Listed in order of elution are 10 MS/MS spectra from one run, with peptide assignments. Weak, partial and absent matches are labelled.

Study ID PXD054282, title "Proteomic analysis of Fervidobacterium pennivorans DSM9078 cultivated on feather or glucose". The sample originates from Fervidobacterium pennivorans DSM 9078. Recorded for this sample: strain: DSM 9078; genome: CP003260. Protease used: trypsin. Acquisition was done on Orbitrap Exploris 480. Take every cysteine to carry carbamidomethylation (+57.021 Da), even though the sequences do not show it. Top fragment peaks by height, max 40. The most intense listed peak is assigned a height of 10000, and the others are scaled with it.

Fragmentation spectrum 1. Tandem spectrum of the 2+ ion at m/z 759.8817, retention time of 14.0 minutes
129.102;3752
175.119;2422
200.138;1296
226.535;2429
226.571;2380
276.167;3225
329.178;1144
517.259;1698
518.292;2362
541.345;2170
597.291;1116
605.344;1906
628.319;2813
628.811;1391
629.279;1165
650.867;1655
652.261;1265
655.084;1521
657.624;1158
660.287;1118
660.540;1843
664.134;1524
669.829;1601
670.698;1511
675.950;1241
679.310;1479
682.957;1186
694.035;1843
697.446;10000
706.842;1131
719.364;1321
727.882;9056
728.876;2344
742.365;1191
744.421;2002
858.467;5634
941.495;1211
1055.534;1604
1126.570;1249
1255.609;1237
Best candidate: AKEANM[Oxidation]PKDTIER, strong
Error: -1.3 ppm
Bonds covered: 5 of 12
From protein: Probable transcriptional regulatory protein Ferpe_1384 (Ferpe_1384, H9UD65)
Residues: 56-68
Taxon: Fervidobacterium pennivorans
Peak assignments: 175.119 (y1), 200.138 (b2), 329.178 (b3), 518.292 (y4), 727.882 (prec-CH4SO++), 858.467 (y7)

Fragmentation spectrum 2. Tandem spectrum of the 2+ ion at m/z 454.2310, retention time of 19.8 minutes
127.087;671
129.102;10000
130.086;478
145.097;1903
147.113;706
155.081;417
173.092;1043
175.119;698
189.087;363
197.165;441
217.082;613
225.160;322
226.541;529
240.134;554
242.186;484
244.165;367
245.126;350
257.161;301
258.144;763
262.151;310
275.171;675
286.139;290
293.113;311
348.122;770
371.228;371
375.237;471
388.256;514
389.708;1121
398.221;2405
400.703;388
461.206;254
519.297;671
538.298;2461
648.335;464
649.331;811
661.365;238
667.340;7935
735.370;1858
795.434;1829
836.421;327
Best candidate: ATSEMLQK, very strong
Error: -0.7 ppm
Bonds covered: 7 of 7
From protein: Family 31 glycosyl hydrolase, alpha-glucosidase (Ferpe_1831, H9UED9)
Residues: 396-403
Taxon: Fervidobacterium pennivorans
Peak assignments: 129.102 (y1-H2O), 130.086 (y1-NH3), 145.097 (a2), 147.113 (y1), 155.081 (b2-H2O), 173.092 (b2), 257.161 (y2-H2O), 258.144 (y2-NH3), 275.171 (y2), 348.122 (SEM internal), 371.228 (y3-NH3), 388.256 (y3), 461.206 (SEML internal), 519.297 (y4), 648.335 (y5), 735.370 (y6), 836.421 (y7)
Probable second peptide in the scan: IKEYISR/2 at m/z 454.76, with 175.119 (y1), 242.186 (b2), 262.151 (y2), 375.237 (y3), 538.298 (y4), 667.340 (y5), 795.434 (y6)

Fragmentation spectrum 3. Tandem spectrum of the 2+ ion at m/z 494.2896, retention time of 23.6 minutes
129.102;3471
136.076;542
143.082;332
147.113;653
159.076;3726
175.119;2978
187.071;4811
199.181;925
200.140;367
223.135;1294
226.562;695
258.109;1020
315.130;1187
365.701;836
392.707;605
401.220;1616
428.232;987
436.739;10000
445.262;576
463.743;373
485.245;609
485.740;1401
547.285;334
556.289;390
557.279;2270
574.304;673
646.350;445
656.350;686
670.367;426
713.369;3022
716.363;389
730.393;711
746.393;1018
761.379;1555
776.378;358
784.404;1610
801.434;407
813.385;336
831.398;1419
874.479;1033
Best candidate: IKEDIIEK, moderate; LIGESVLEK, very weak
Peak assignments (best match): 129.102 (y1-H2O), 147.113 (y1), 746.393 (y6), 874.479 (y7)

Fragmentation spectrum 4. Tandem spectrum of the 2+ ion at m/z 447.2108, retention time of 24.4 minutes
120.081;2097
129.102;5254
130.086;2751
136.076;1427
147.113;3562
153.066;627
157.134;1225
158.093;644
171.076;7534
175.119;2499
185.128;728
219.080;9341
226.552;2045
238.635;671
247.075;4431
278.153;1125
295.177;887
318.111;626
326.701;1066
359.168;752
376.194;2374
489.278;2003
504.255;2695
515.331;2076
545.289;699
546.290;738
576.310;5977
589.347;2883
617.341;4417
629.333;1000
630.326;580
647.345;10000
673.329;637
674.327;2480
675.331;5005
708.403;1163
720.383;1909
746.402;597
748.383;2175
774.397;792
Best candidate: DMASISNR, very strong
Error: -0.2 ppm
Bonds covered: 5 of 7
From protein: Peptidase family protein (Ferpe_1936, H9UEP2)
Residues: 250-257
Taxon: Fervidobacterium pennivorans
Peak assignments: 158.093 (y1-NH3), 175.119 (y1), 219.080 (a2), 247.075 (b2), 318.111 (b3), 359.168 (y3-NH3), 376.194 (y3), 489.278 (y4), 576.310 (y5), 629.333 (y6-H2O), 630.326 (y6-NH3), 647.345 (y6)

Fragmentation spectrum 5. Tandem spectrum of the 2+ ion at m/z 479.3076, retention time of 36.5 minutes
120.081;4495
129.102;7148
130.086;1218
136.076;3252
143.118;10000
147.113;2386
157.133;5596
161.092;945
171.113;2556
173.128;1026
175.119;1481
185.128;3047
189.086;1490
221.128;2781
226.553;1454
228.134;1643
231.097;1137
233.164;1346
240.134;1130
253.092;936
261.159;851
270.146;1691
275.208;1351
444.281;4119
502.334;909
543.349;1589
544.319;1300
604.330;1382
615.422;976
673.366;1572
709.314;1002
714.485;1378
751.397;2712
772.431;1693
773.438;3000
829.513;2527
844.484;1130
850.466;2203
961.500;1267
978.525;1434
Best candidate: KDVILTIR, strong
Error: -1.3 ppm
Bonds covered: 5 of 7
From protein: Esterase/lipase (Ferpe_1643, H9UDV8)
Residues: 194-201
Taxon: Fervidobacterium pennivorans
Peak assignments: 175.119 (y1), 502.334 (y4), 615.422 (y5), 714.485 (y6), 829.513 (y7)
Probable second peptide in the scan: AVSTVQVFAEEKK/3 at m/z 479.26, with 147.113 (y1), 171.113 (b2), 275.208 (y2), 604.330 (y5), 751.397 (y6), 850.466 (y7), 978.525 (y8)

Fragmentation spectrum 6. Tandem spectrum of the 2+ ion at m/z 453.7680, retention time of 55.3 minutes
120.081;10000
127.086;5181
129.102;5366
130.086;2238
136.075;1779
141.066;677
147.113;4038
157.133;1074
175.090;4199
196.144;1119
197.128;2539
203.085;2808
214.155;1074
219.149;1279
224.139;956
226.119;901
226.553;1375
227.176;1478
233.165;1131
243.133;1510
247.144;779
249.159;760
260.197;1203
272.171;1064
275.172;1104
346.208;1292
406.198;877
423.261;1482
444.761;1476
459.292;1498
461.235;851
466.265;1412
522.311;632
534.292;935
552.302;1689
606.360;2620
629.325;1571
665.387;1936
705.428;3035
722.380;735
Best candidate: QLLEYIK, very strong
Error: -0.9 ppm
Bonds covered: 5 of 6
From protein: ATP-binding protein (Ferpe_1580, H9UDQ1)
Residues: 455-461
Taxon: Fervidobacterium pennivorans
Peak assignments: 129.102 (y1-H2O), 130.086 (y1-NH3), 136.075 (immonium Y), 147.113 (y1), 214.155 (a2), 224.139 (b2-H2O), 260.197 (y2), 406.198 (LEY internal), 423.261 (y3), 444.761 (prec-H2O++), 466.265 (b4-H2O), 534.292 (y4-H2O), 552.302 (y4), 629.325 (b5-H2O), 665.387 (y5)
Probable second peptide in the scan: AMVFLAGAK/2 at m/z 454.26, with 203.085 (b2), 275.172 (y3), 346.208 (y4), 459.292 (y5), 606.360 (y6), 705.428 (y7)

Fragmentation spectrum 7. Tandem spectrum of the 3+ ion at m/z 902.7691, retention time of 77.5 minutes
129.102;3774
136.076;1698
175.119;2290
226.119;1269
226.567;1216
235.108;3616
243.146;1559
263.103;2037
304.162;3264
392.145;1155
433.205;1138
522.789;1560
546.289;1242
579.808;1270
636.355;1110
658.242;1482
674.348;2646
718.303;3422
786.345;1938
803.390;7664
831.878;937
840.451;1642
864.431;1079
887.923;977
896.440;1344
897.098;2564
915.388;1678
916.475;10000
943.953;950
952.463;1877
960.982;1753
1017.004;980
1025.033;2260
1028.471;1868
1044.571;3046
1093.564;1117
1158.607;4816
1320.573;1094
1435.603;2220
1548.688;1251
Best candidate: DFEEHKELYEDINKLEQLEER, very strong
Error: +1.3 ppm
Bonds covered: 19 of 20
From protein: Tetratricopeptide repeat protein (Ferpe_1288, H9UCX5)
Residues: 42-62
Taxon: Fervidobacterium pennivorans
Peak assignments: 136.076 (immonium Y), 175.119 (y1), 235.108 (a2), 243.146 (NK internal), 263.103 (b2), 304.162 (y2), 392.145 (b3), 433.205 (y3), 522.789 (y8++), 546.289 (y4), 579.808 (y9++), 636.355 (y10++), 658.242 (b5), 674.348 (y5), 718.303 (b11++), 786.345 (b6), 803.390 (y6), 831.878 (b13++), 864.431 (y20+++), 897.098 (prec-NH3+++), 915.388 (b7), 916.475 (y7), 943.953 (b15-NH3++), 952.463 (b15++), 960.982 (y15++), 1025.033 (y16++), 1028.471 (b8), 1044.571 (y8), 1093.564 (y17++), 1158.607 (y9), 1320.573 (b10), 1435.603 (b11), 1548.688 (b12)

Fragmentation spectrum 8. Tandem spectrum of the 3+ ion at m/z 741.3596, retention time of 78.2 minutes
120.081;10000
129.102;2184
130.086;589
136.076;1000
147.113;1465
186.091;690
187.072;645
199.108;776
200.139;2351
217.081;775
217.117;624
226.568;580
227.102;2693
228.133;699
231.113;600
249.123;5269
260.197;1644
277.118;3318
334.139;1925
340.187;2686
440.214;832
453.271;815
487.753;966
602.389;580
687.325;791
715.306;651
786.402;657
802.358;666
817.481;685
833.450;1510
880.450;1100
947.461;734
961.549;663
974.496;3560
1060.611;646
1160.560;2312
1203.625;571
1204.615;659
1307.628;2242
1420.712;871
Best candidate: FEGEPELLFGEPCDVKDIK, very strong
Error: -1.9 ppm
Bonds covered: 10 of 18
From protein: AICAR transformylase/IMP cyclohydrolase PurH (Ferpe_1967, H9UES2)
Residues: 181-199
Taxon: Fervidobacterium pennivorans
Peak assignments: 120.081 (immonium F), 129.102 (y1-H2O), 130.086 (y1-NH3), 147.113 (y1), 187.072 (EG internal), 199.108 (EP-CO internal), 227.102 (EP internal), 249.123 (a2), 260.197 (y2), 277.118 (b2), 334.139 (b3), 340.187 (PEL internal), 453.271 (PELL internal), 487.753 (y8++), 602.389 (y5), 715.306 (PCDVKD internal), 802.358 (b7), 880.450 (y15++), 974.496 (y8), 1160.560 (y10), 1307.628 (y11), 1420.712 (y12)

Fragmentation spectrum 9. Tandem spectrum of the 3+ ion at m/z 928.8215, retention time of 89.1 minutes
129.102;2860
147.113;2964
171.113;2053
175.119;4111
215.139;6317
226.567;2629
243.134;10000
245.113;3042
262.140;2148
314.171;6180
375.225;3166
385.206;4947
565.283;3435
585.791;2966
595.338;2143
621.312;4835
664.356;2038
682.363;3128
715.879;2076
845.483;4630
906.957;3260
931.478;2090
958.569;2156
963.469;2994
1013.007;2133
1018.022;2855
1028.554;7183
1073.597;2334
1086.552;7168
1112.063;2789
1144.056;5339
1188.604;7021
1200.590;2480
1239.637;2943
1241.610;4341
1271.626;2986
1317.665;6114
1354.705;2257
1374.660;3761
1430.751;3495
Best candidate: TPLTSIHGYAEALLEDDLSNKELVR, strong
Error: +3.1 ppm
Bonds covered: 10 of 24
From protein: histidine kinase (Ferpe_0081, H9U9Q0)
Residues: 200-224
Taxon: Fervidobacterium pennivorans
Peak assignments: 171.113 (a2), 175.119 (y1), 215.139 (LT internal), 243.134 (LE internal), 314.171 (EAL internal), 385.206 (AEAL internal), 585.791 (b11++), 621.312 (b12++), 715.879 (y12++), 845.483 (y7), 958.569 (y8), 1018.022 (y18++), 1073.597 (y9), 1086.552 (y19++), 1241.610 (b12), 1317.665 (y11), 1354.705 (b13), 1430.751 (y12)

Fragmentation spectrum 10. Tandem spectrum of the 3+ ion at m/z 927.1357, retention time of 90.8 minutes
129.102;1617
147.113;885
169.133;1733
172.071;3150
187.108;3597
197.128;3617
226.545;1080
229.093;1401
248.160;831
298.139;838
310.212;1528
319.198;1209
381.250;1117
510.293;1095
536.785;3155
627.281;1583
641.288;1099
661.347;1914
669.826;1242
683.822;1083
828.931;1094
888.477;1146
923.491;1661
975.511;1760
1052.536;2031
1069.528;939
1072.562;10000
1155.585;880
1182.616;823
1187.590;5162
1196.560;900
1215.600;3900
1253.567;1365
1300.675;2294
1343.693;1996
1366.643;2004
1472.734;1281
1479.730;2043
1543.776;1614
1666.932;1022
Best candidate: NGGPAEIFSHGEGLLIDPSNINDIATK, very strong
Error: +1.0 ppm
Bonds covered: 13 of 26
From protein: sucrose-phosphate synthase (Ferpe_0508, H9UAV3)
Residues: 388-414
Taxon: Fervidobacterium pennivorans
Peak assignments: 129.102 (y1-H2O), 147.113 (y1), 172.071 (b2), 229.093 (b3), 248.160 (y2), 298.139 (PAE internal), 319.198 (y3), 536.785 (y10++), 627.281 (b13++), 641.288 (PSNIND internal), 661.347 (y6), 683.822 (b14++), 888.477 (y8), 975.511 (y9), 1072.562 (y10), 1187.590 (y11), 1300.675 (y12), 1366.643 (b14), 1479.730 (b15)